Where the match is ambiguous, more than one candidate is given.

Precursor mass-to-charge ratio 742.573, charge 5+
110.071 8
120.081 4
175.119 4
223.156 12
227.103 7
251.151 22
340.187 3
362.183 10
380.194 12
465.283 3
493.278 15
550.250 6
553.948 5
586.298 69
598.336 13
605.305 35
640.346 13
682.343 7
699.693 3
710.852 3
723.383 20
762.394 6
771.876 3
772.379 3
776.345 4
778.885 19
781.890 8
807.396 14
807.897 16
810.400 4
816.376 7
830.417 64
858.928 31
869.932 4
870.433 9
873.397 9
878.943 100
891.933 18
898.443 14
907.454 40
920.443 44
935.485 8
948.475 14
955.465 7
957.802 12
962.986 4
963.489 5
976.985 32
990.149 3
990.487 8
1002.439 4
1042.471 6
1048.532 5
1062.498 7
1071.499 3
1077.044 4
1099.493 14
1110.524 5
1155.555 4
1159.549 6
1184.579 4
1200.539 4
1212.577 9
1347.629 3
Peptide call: HLEIFTPPGGGGH[+57.0215]GGAAPELPPAQPRPDAGGDFYLR
Probability: 0.40
Alternatives: none of these, 0.60
Observed mass: 3707.829 Da
Peak identities:
- 175.119: y1
- 598.336: y4
- 898.443: y8
- 1110.524: y10
- 682.343: y12²⁺
- 781.890: y14²⁺
- 830.417: y15²⁺
- 553.948: y15³⁺
- 878.943: y16²⁺
- 586.298: y16³⁺
- 1048.532: y19²⁺
- 957.802: y29³⁺
- 990.149: y30³⁺
- 251.151: b2
- 380.194: b3
- 493.278: b4
- 640.346: b5
- 771.876: b16²⁺
- 807.396: b17²⁺
- 920.443: b19²⁺
- 976.985: b20²⁺
- 869.932: y16-H2O²⁺
- 870.433: y16-NH3²⁺
- 362.183: b3-H2O
- 723.383: b6-H2O
- 223.156: a2
- 465.283: a4
- 227.103: int. PE
- 340.187: int. PEL
- 110.071: immonium H
- 120.081: immonium F
- 772.379: b16²⁺ 13C
- 807.897: b17²⁺ 13C
- 990.487: y30³⁺ 13C

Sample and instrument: Species of origin: Homo sapiens. The sample: material: immunoprecipitated FOXK2 protein; extract: FOXK2 immunoprecipitation, S-Trap digest. The proteins were cleaved with trypsin. Instrument = Orbitrap Fusion Lumos; fragmentation = HCD.